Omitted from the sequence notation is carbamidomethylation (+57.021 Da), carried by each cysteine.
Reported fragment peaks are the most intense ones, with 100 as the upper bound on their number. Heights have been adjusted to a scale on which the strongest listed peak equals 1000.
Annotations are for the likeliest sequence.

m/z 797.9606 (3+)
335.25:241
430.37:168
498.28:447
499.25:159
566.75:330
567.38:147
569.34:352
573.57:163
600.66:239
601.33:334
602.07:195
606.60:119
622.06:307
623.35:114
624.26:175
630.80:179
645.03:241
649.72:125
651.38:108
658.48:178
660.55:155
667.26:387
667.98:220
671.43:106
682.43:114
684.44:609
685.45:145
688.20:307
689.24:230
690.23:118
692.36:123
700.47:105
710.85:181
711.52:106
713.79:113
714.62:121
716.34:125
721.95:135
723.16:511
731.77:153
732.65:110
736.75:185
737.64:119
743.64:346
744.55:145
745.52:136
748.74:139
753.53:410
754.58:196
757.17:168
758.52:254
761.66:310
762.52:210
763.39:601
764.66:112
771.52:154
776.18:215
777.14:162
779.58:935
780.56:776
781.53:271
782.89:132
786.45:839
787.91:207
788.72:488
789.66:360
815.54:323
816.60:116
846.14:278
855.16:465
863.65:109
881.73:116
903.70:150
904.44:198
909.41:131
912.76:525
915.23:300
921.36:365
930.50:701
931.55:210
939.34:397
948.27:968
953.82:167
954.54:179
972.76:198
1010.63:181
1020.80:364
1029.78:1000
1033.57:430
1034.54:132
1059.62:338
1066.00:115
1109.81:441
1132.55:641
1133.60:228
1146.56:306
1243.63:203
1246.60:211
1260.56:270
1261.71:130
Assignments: 1029.78: b17^2, 948.27: b16^2, 930.50: y7, 1132.55: b9, 684.44: y5, 912.76: b15^2, 855.16: b14^2, 498.28: y3, 1109.81: b18^2, 1033.57: b8, 667.26: b11^2, 569.34: y4, 1059.62: y8, 601.33: b4, 566.75: b9^2, 815.54: y6, 688.20: b5, 1146.56: y9, 1260.56: y10, 335.25: y2, 1133.60: b9 isotope, 1246.60: b10, 931.55: y7 isotope, 904.44: b7, 630.80: y10^2, 499.25: y3 isotope, 685.45: y5 isotope, 1034.54: b8 isotope, 1261.71: y10 isotope, 816.60: y6 isotope
Plausible peptides:
- HCE[+14.0157]CSTDEVNSEDMDAYCR: possible, 45%
- HCECSTD[+14.0157]EVNSEDMDAYCR: unlikely, 35%
- HCECSTDE[+14.0157]VNSEDMDAYCR: unlikely, 5%
Localization is not certain.
From protein: Integrin beta-1 (ITGB1, P05556)

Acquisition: Sample: Homo sapiens. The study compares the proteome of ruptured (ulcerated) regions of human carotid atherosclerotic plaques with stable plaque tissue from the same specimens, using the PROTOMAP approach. Sample conditions: material: carotid atherosclerotic plaque tissue; clinical group: carotid atherosclerosis; method: SDS-PAGE in-gel tryptic digest, label-free LC-MS/MS; fraction: gel band 3. Enzymatic digestion was performed using trypsin. Note that fragmentation was by CID. Low-resolution MS/MS; allow 0.5 m/z on fragment masses.